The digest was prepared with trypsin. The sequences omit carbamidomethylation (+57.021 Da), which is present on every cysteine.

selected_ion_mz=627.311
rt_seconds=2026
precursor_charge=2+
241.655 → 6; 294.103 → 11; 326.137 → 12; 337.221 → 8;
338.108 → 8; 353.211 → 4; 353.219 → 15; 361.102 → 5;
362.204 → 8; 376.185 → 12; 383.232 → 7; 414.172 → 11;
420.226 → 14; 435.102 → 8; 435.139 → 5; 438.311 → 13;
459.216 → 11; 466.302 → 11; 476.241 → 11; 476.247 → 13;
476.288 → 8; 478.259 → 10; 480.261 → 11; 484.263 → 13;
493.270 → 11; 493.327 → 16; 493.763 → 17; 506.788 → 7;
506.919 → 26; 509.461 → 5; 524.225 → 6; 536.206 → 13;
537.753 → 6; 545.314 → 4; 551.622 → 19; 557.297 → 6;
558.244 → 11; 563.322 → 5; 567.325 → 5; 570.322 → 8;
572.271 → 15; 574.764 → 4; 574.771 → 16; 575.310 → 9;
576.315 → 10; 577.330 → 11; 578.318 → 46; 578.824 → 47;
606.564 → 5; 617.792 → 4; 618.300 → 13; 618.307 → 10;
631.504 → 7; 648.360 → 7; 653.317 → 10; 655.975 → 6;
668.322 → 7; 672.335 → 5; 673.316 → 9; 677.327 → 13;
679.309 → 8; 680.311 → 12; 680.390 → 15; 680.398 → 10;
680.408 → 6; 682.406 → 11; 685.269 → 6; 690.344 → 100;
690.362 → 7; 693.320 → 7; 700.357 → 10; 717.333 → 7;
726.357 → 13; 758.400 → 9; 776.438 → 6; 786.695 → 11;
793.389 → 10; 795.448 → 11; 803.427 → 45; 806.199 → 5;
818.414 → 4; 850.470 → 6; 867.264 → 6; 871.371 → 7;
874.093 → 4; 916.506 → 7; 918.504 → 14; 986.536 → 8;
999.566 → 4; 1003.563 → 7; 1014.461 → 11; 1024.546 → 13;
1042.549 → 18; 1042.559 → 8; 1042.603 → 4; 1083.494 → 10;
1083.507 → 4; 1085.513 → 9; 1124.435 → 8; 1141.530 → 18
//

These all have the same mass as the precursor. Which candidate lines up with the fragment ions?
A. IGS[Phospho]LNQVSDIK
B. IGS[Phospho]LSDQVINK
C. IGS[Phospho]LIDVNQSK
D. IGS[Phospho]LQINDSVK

Answer: C (IGS[Phospho]LIDVNQSK). Counting the matched b and y ions gives 4 for A, 4 for B, 9 for C and 4 for D.

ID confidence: 0.99
Fragment assignments: {"338.108": "b3", "353.219": "b4-H3PO4", "362.204": "y3", "459.216": "y4-NH3", "466.302": "b5-H3PO4", "476.247": "y4", "493.270": "y9-H3PO4^2+", "557.297": "y5-H2O", "575.310": "y5", "578.318": "p-H3PO4^2+", "578.824": "p-H3PO4^2+ 13C", "618.307": "p-H2O^2+", "672.335": "y6-H2O", "673.316": "y6-NH3", "679.309": "b6", "680.398": "b7-H3PO4", "690.344": "y6", "803.427": "y7", "916.506": "y8", "1042.549": "y10-H3PO4", "1083.507": "y9"}